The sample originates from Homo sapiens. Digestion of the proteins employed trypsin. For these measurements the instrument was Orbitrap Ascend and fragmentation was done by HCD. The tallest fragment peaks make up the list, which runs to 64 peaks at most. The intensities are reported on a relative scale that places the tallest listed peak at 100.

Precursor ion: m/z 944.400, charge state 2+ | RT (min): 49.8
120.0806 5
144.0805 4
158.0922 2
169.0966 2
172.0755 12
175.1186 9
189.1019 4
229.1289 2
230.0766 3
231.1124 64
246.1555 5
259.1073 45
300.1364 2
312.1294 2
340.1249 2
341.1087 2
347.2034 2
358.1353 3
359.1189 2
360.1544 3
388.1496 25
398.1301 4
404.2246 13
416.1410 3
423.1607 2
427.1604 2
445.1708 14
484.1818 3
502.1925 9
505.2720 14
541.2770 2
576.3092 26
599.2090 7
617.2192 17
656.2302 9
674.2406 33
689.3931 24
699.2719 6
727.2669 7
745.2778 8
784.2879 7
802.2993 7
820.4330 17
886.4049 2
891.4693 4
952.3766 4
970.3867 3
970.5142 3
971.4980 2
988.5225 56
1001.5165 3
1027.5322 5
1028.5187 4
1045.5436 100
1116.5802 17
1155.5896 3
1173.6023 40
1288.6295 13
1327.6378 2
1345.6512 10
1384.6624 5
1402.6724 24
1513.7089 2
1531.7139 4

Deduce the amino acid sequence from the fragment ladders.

Since the precursor at m/z 944.400 has charge 2+, its neutral mass is 1886.785 Da.

Take water plus a proton (19.018) as the start and read the y series from the C-terminus:
y1 175.1186: +156.1008 = R
y2 246.1555: +71.0369 = A
y3 347.2034: +101.0479 = T
y4 404.2246: +57.0212 = G
y5 505.2720: +101.0474 = T
y6 576.3092: +71.0372 = A
y7 689.3931: +113.0839 = L/I
y8 820.4330: +131.0399 = M
y9 891.4693: +71.0363 = A
y10 988.5225: +97.0532 = P
y11 1045.5436: +57.0211 = G
y12 1116.5802: +71.0366 = A
y13 1173.6023: +57.0221 = G
y14 1288.6295: +115.0272 = D
y15 1345.6512: +57.0217 = G
y16 1402.6724: +57.0212 = G
y17 1531.7139: +129.0415 = E
What remains between the final y ion and the whole peptide (MH+)? 356.08 = a gap, not read here

What the steps support is [gap 356.08]EGGDGAGPAMLATGTAR; they leave the rest open. L is written for L/I.

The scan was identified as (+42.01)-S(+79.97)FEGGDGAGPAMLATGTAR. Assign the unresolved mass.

(+42.01)-S(+79.97)F accounts for the 356.08 gap (calc. 356.077).
The whole peptide comes to 1886.787 Da, against 1886.785 measured.

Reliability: secure
What each peak is: {"y11": 1045.5436, "y10": 988.5225, "b2-H3PO4": 259.1073, "y13": 1173.6023, "b7-H3PO4": 674.2406, "y6": 576.3092, "b3-H3PO4": 388.1496, "y16": 1402.6724, "y7": 689.3931, "y12": 1116.5802, "y8": 820.4330, "b6-H3PO4": 617.2192, "y5": 505.2720, "b4-H3PO4": 445.1708, "y4": 404.2246, "y14": 1288.6295, "y15": 1345.6512, "y1": 175.1186, "b5-H3PO4": 502.1925, "b8-H3PO4": 745.2778, "b9-H3PO4": 802.2993, "imm F": 120.0806, "y2": 246.1555, "y16-H2O": 1384.6624, "y11-H2O": 1027.5322, "y17": 1531.7139, "y9": 891.4693, "y11-NH3": 1028.5187, "int GGD": 230.0766, "b11-H3PO4": 970.3867, "y10-H2O": 970.5142, "y13-H2O": 1155.5896, "y3": 347.2034, "y17-H2O": 1513.7089, "int PAM": 300.1364, "y15-H2O": 1327.6378, "int PA": 169.0966, "y1-NH3": 158.0922, "int EGGD": 359.1189, "y10-NH3": 971.4980, "y2-NH3": 229.1289}